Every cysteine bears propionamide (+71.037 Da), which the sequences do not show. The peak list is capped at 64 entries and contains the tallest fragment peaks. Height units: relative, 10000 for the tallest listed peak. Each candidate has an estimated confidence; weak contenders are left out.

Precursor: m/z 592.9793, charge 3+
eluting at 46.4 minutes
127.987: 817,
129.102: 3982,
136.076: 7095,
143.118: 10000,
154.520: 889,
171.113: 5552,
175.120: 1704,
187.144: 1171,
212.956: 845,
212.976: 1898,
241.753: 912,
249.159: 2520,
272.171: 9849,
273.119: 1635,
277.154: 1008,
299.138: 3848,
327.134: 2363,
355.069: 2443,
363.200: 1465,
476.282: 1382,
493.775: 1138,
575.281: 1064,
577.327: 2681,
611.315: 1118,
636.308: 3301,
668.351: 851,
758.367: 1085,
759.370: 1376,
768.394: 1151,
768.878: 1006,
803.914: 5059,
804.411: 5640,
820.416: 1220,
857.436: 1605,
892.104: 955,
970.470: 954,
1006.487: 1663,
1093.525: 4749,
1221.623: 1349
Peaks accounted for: 175.120 [y1 +R] | 363.200 [y3 +TS] | 476.282 [y4 +L] | 577.327 [y5 +T] | 820.416 [y7 +NE] | 1006.487 [y8 +W] | 1093.525 [y9 +S] | 1221.623 [y10 +K] | 611.315 [y10++] | 768.394 [y13++ +NSL] | 803.914 [y14++ +A] | 171.113 [b2 +AV] | 143.118 [a2] | 273.119 [internal-ANS] | 804.411 [y14++ M+1]
First choice: AVANSLKSWNETLTSR
Reliability: secure, 99%
Modifications: none; Precursor error: -0.3 ppm; Cleavages seen: 10 of 15; Order not fixed by the main ion series: A1-V2, N4-L6, N10-E11, T14-S15

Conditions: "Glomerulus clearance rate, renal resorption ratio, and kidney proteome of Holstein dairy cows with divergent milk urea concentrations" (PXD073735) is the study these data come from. The sample derives from Bos taurus. The sample: strain: German Holstein; material: kidney cortex and medulla; medium: total mixed ration, 15% crude protein. Digestion enzyme: trypsin. MS/MS acquired on Q Exactive HF.